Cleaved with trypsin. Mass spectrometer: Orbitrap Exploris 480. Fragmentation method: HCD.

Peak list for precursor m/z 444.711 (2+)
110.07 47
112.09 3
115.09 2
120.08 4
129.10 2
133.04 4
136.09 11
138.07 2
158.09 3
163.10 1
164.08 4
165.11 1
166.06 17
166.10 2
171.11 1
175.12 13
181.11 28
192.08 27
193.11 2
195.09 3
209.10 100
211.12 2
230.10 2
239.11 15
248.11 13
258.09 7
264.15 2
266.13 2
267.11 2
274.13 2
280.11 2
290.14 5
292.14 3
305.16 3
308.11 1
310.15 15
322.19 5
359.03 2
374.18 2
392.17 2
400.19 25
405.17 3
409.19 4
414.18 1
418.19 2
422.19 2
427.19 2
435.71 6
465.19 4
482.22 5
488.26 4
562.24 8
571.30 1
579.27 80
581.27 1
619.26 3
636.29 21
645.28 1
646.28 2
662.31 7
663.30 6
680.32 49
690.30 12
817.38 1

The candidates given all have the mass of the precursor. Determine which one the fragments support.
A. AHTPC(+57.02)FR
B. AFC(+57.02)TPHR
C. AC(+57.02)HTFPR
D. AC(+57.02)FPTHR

Which one? A, AHTPC(+57.02)FR.

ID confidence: 99%
Labelled peaks: immonium H (110.07), immonium R-NH3 (112.09), immonium F (120.08), immonium C(cam) (133.04), y1-NH3 (158.09), y1 (175.12), a2 (181.11), b2 (209.10), HT-CO internal (211.12), PC(+57.02)-CO internal (230.10), HT internal (239.11), PC(+57.02) internal (258.09), C(+57.02)F-CO internal (280.11), y4²⁺ (290.14), b3-H2O (292.14), y2-NH3 (305.16), C(+57.02)F internal (308.11), b3 (310.15), y2 (322.19), y6-H2O²⁺ (400.19), y6²⁺ (409.19), precursor-H2O²⁺ (435.71), y3-NH3 (465.19), y3 (482.22), y4-NH3 (562.24), y4 (579.27), y5-H2O (662.31), y5 (680.32), y6 (817.38)